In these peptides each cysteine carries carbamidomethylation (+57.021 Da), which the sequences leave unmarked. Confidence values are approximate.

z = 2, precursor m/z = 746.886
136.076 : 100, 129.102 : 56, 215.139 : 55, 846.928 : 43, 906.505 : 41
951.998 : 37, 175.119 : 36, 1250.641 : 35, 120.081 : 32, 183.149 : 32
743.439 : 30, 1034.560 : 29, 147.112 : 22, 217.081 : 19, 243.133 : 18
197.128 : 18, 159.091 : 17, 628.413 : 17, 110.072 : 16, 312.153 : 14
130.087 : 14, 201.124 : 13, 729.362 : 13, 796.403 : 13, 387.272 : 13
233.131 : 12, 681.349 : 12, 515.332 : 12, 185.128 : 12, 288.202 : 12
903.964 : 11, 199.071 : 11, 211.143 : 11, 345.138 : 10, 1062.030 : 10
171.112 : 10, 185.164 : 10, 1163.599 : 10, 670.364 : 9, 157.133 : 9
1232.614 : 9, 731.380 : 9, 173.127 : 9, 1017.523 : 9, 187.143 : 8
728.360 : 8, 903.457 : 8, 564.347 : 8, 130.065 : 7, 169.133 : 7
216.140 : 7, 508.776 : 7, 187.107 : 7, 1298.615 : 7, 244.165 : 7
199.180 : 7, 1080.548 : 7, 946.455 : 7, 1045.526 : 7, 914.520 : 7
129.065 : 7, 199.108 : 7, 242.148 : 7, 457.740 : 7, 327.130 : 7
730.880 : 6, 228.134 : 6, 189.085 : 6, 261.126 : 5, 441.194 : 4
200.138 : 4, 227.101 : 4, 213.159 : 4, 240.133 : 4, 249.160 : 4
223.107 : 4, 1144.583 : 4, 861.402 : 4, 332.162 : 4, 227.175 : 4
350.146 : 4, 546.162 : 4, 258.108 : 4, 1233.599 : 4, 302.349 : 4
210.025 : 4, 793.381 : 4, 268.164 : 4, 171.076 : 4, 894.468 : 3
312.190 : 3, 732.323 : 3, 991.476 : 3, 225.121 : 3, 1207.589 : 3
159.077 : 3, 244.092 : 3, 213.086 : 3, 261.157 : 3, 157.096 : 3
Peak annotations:
immonium Y 136.08
y1 175.12
a2 215.14
a2 iso1 216.14
b2-H2O 225.12
b2 243.13
y2 288.20
b3-H2O 312.15
internal-SEQ-H2O 327.13
internal-SEQ 345.14
y3 387.27
b4-H2O 441.19
y8-H2O 2+ 508.78
y4 515.33
y5 628.41
b6-H2O 732.32
y6 743.44
y7 906.51
y8-NH3 1017.52
y8 1034.56
y9 1163.60
y10-H2O 1232.61
y10-NH3 1233.60
y10 1250.64
Peptide: EISEQYDLQVLR, 99%
Monoisotopic mass: 1491.7569 Da | Intensity explained: 40% | Observed mass: 1491.757 Da | Order not fixed by the main ion series: E1-I2

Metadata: Peptides were generated by digestion with trypsin.